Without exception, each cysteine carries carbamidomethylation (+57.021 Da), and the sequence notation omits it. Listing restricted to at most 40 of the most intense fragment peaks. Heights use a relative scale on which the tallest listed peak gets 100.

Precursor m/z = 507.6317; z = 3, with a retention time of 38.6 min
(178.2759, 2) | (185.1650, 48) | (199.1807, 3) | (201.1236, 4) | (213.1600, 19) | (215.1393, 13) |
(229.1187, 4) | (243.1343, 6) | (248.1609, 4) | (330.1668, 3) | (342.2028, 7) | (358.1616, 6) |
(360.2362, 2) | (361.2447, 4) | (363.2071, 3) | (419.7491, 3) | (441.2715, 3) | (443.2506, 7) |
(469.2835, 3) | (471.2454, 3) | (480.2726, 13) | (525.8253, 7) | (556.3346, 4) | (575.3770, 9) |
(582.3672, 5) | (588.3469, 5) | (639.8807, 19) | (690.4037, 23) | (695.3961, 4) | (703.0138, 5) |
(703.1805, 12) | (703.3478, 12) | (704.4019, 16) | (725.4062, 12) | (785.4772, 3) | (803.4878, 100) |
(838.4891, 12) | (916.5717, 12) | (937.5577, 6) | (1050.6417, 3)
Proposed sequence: IEDILVLHLDRGK (prob. 99%)
Mods: none
Mass error: +0.7 ppm
Explained intensity: 34%
Neutral mass: 1519.873 Da
Peaks accounted for:
y3 360.24
y5 588.35
y6 725.41
y6++ 363.21
y7 838.49
y7++ 419.75
y8 937.56
y8++ 469.28
y9 1050.64
y9++ 525.83
y10++ 582.37
y11++ 639.88
y12++ 704.40
b2 243.13
b3 358.16
b4 471.25
y12-H2O++ 695.40
a2 215.14
a3 330.17
a4 443.25
DIL internal 342.20
Probably mixed in: VIIDTLITK (2+), giving b2 213.16, y2 248.16, y3 361.24, b4 441.27, y5 575.38, y6 690.40, y7 803.49, y8 916.57

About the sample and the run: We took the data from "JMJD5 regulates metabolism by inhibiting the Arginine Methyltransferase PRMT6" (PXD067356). Organisms in this study: Homo sapiens and Mus musculus. The sample: genotype: JMJD5 catalytically dead mutant. Enzyme used for proteolysis: trypsin. The measurements used Orbitrap Fusion Lumos as the mass spectrometer and HCD for fragmentation.